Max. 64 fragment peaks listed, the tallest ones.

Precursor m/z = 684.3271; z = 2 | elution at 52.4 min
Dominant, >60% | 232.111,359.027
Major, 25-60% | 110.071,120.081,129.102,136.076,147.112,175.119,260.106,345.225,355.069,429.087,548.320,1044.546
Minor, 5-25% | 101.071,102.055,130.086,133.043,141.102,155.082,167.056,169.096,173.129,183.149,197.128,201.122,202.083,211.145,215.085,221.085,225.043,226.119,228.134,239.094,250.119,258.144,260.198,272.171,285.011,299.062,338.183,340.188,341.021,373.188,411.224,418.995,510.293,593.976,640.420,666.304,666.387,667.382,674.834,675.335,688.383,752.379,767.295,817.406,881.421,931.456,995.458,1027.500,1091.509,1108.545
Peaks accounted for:
175.119 → y1+
338.183 → y2+
548.320 → y4+
752.379 → y6+
881.421 → y7+
995.458 → y8+
1108.545 → y9+
260.106 → b2+
373.188 → b3+
1044.546 → y9-CH4SO+
1091.509 → y9-NH3+
133.043 → a1+
232.111 → a2+
102.055 → Imm-E
136.076 → Imm-Y
Plausible peptides:
#1 C[Carbamidomethyl]VLNEGM[Oxidation]PIYR	99%
Mods: carbamidomethylation on C1 and oxidation on M7
Chemical formula: C58H94N16O18S2
Precursor mass error: +1.7 ppm
Matched intensity: 36%
Bond coverage: 7 of 10
Observed mass: 1366.640 Da
Order taken from the database: C1-V2, G6-M7, P8-I9

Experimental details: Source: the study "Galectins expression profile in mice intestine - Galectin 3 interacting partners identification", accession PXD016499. The biological source of the sample is Mus musculus. Sample conditions: strain: C57BL/6; material: jejunum enterocytes. Proteolytic enzyme: trypsin. Method used for fragmentation: HCD.